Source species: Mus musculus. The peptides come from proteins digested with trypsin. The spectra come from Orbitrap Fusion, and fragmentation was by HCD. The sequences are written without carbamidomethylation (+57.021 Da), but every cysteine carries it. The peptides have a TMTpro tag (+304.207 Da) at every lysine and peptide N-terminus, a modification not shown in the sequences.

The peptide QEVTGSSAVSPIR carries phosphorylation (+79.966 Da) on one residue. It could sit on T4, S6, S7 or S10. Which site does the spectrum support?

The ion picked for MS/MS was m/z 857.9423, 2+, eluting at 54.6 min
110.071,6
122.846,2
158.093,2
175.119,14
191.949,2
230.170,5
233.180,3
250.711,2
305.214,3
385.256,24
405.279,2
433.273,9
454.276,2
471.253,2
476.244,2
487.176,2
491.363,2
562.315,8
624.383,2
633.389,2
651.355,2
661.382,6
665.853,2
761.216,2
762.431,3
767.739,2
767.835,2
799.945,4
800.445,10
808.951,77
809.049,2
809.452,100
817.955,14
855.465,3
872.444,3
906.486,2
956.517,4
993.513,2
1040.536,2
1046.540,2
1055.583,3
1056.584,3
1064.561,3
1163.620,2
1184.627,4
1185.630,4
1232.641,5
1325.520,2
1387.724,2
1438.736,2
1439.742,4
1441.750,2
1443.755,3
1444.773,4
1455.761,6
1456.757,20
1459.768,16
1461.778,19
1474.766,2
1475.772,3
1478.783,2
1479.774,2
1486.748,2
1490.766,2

Judged by b7 at 993.513, b8 at 1064.561 and b9 at 1163.620, the fit is to S10 and not to S7. What is seen for b7 at 993.513, b8 at 1064.561 and b9 at 1163.620 fits S10 and does not fit S6. b4 at 762.431, b7 at 993.513 and b8 at 1064.561: consistent with S10, not with T4. Site assignment: S10 (QEVTGSSAVS[Phospho]PIR).

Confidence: confident, 99%
Annotation: 158.093 y1-NH3; 175.119 y1; 305.214 whole tag; 385.256 y3; 405.279 a1; 433.273 b1; 454.276 y4-H3PO4; 562.315 b2; 624.383 y6-H3PO4; 633.389 a3; 661.382 b3; 762.431 b4; 808.951 p-H3PO4^2+; 809.452 p-H3PO4^2+ isotope; 855.465 y9-H3PO4; 906.486 b6; 956.517 y10-H3PO4; 993.513 b7; 1046.540 b8-H2O; 1055.583 y11-H3PO4; 1056.584 y11-H3PO4 isotope; 1064.561 b8; 1163.620 b9; 1184.627 y12-H3PO4; 1185.630 y12-H3PO4 isotope; 1232.641 b10-H3PO4